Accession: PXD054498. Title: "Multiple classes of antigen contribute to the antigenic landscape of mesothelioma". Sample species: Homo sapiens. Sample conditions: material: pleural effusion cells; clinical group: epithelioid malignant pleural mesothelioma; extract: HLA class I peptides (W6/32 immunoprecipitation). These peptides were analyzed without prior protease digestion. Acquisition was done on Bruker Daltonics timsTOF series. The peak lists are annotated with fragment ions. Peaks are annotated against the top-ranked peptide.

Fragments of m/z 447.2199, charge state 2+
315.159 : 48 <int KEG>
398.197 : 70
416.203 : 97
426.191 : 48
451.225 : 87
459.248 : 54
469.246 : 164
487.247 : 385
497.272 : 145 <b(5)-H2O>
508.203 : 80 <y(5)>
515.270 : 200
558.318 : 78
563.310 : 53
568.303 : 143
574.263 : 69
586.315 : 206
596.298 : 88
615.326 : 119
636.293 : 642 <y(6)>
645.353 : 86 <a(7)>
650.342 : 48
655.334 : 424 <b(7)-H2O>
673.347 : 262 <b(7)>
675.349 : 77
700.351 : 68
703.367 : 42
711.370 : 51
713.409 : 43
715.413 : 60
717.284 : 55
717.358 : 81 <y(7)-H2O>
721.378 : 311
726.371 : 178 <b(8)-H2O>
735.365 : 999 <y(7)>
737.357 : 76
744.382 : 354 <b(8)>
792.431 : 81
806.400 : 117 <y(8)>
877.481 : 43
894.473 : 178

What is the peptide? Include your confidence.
{"SAVKEGTAM": "very high, 99%"}

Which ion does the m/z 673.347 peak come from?
The ion b(7) accounts for m/z 673.347: the first 7 residues (SAVKEGT), charge 1+.

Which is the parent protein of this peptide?
Protein bicaudal C homolog 1 (BICC1, Q9H694), residues 262 to 270.

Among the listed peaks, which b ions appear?
b7 and b8.

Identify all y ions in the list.
y5, y6, y7 and y8.